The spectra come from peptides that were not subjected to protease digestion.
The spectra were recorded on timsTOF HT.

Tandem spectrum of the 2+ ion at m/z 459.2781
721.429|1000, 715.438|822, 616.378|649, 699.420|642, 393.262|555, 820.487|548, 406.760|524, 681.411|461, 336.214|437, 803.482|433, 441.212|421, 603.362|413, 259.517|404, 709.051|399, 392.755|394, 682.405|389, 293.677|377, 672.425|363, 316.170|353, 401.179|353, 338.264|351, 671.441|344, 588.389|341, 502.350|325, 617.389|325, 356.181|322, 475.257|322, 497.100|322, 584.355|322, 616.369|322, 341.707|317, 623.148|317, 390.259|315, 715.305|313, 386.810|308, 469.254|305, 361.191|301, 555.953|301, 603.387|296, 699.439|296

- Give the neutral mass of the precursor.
  M = (m/z − 1.00728) × 2 = 916.542 Da.

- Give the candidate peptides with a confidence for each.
  PVNFKLLS, probability 0.99

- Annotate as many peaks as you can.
  b5 2+ (293.677), b6-NH3 2+ (341.707), int. VNF (361.191), b7 2+ (406.760), b4-NH3 (441.212), b6-H2O (681.411), b6-NH3 (682.405), b6 (699.420), y6 (721.429), y7-NH3 (803.482), y7 (820.487)

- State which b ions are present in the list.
  b5, b6 and b7.